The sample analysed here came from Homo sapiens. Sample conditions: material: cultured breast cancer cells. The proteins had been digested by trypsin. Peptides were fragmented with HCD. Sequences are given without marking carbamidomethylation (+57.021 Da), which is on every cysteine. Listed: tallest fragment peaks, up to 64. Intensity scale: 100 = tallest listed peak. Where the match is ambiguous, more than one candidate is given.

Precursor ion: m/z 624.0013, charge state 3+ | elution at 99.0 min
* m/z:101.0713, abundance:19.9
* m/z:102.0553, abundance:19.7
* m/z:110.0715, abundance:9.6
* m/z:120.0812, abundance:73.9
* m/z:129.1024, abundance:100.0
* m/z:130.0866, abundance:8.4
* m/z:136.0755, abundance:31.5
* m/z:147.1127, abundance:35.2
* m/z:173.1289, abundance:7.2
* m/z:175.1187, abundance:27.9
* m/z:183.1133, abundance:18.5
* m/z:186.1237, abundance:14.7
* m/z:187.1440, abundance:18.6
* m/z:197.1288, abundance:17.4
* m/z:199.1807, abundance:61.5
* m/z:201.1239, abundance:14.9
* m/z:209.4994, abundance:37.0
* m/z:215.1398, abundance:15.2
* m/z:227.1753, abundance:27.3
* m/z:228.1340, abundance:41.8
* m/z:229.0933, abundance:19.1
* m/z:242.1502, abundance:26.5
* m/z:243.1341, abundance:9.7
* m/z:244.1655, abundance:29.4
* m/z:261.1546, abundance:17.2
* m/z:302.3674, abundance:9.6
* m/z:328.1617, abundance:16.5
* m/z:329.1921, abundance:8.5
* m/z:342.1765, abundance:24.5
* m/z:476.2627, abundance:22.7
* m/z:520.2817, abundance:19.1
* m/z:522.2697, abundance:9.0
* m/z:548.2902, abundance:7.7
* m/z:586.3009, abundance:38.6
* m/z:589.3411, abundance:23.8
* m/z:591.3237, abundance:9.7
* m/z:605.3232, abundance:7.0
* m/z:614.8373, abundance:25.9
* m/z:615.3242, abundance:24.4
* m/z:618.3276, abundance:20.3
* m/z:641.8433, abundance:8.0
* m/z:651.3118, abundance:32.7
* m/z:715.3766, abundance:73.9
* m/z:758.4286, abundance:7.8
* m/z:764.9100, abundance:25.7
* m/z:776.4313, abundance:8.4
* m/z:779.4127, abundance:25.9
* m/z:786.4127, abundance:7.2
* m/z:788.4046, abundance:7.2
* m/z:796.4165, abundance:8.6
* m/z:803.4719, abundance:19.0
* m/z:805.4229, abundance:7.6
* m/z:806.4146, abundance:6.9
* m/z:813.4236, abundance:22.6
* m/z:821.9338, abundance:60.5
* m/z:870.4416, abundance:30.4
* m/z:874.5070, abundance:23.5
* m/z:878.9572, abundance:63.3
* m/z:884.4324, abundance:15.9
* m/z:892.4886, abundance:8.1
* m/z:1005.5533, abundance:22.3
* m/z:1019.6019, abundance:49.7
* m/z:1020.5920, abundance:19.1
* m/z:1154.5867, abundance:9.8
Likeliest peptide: INNVFKDFLKEFNNK [0.99]
PTMs: none
Calculated monoisotopic mass: 1868.9785 Da
Precursor mass error: +1.9 ppm
Organism: Homo sapiens
Matched peaks: 102.0553 immonium E; 120.0812 immonium F; 129.1024 y1-18; 130.0866 y1-17; 147.1127 y1; 228.1340 b2; 229.0933 NN internal; 261.1546 y2; 328.1617 NNV internal; 342.1765 b3; 520.2817 y8^2+; 522.2697 y4; 548.2902 y13^3+; 618.3276 prec-17^3+; 641.8433 y10^2+; 651.3118 y5; 715.3766 y11^2+; 764.9100 y12^2+; 779.4127 y6; 796.4165 b13-18^2+; 805.4229 b13^2+; 813.4236 b7-18; 821.9338 y13^2+; 870.4416 y14-17^2+; 878.9572 y14^2+; 892.4886 y7; 1154.5867 y9